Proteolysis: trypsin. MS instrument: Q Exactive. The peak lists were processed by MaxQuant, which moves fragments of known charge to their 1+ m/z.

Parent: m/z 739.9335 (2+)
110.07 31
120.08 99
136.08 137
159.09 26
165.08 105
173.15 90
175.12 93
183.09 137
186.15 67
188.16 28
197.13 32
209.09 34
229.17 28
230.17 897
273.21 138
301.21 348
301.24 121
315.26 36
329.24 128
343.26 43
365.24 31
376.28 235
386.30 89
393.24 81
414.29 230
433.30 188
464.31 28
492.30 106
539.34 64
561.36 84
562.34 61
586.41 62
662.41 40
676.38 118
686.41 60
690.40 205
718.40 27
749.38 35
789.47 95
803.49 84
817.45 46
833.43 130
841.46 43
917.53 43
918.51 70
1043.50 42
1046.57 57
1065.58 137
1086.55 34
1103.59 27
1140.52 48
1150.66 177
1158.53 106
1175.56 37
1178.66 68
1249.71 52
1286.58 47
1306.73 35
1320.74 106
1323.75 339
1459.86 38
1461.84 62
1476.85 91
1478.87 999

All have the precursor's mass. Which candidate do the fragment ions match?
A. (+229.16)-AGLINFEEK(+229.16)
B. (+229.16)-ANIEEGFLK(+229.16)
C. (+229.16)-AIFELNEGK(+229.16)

Best fit: C

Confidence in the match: confident, 99%
Ion assignments:
imm. F	120.08
intact tag	230.17
a(1)	273.21
b(1)	301.21
y(1)	376.28
a(2)	386.30
b(2)	414.29
y(2)	433.30
b(3)	561.36
y(3)	562.34
a(4)	662.41
y(4)	676.38
b(4)	690.40
y(5)	789.47
b(5)	803.49
b(6)	917.53
y(6)	918.51
b(7)	1046.57
y(7)	1065.58
b(8)	1103.59
y(8)	1178.66
p	1478.87